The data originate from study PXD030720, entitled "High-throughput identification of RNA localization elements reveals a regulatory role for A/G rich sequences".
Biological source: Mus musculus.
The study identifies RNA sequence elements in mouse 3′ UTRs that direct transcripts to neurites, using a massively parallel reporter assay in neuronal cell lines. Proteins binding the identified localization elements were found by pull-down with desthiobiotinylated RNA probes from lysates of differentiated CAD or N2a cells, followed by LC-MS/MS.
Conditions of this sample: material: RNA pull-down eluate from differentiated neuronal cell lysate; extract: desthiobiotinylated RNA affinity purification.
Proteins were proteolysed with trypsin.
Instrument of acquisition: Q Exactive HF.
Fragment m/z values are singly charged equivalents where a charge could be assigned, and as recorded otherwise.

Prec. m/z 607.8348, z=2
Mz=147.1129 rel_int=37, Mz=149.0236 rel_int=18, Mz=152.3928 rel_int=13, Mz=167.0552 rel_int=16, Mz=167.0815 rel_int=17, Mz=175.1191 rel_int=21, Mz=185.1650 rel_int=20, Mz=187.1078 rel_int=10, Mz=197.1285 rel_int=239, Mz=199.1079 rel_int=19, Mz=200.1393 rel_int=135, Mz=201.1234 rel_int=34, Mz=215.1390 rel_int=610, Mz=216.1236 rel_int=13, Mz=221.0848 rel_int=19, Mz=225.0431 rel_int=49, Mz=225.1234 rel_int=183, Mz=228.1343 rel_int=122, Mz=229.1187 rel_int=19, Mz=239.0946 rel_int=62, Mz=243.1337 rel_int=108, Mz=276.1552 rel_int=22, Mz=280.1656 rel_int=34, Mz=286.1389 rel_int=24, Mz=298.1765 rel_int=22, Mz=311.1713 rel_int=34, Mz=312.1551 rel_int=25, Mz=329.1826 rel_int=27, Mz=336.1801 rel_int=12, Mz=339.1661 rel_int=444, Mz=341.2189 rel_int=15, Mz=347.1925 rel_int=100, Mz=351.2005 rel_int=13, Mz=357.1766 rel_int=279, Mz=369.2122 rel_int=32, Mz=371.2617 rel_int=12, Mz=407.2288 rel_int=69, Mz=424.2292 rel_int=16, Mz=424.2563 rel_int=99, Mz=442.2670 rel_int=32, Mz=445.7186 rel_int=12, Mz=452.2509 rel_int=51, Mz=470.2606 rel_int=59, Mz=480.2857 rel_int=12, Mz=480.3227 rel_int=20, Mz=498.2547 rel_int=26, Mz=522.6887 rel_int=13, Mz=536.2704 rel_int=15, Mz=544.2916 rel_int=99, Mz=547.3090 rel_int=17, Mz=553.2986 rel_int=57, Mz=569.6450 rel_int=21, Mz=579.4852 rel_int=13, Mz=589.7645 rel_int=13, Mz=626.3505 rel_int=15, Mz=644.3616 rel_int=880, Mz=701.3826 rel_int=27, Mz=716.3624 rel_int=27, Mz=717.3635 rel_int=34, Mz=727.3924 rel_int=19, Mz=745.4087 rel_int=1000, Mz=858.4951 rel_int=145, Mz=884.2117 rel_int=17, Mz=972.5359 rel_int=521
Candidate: EINITPSLAEK (near certain)
Mods: none
Molecular formula: C53H91N13O19
Theoretical neutral mass: 1213.6554 Da
Mass error: -0.3 ppm
Matched intensity: 82%
Taxon: Mus musculus
Observed mass: 1213.655 Da
Residues whose order the peaks leave open: E1-I2, S7-L8
Peak assignments: y1 147.1129, y2 276.1552, y3 347.1925, y5 547.3090, y6 644.3616, y7 745.4087, y8 858.4951, y9 972.5359, b2 243.1337, b3 357.1766, b4 470.2606, y4-H2O 442.2670, y6-H2O 626.3505, y7-H2O 727.3924, b2-H2O 225.1234, b3-H2O 339.1661, b4-H2O 452.2509, b5-H2O 553.2986, a2 215.1390, a3 329.1826, internal TP 199.1079, internal IN-CO 200.1393, internal SL 201.1234, internal IN 228.1343, internal PSL-H2O 280.1656, internal TPS 286.1389, internal PSL 298.1765, internal INI 341.2189, internal PSLA 369.2122, internal PSLAE 498.2547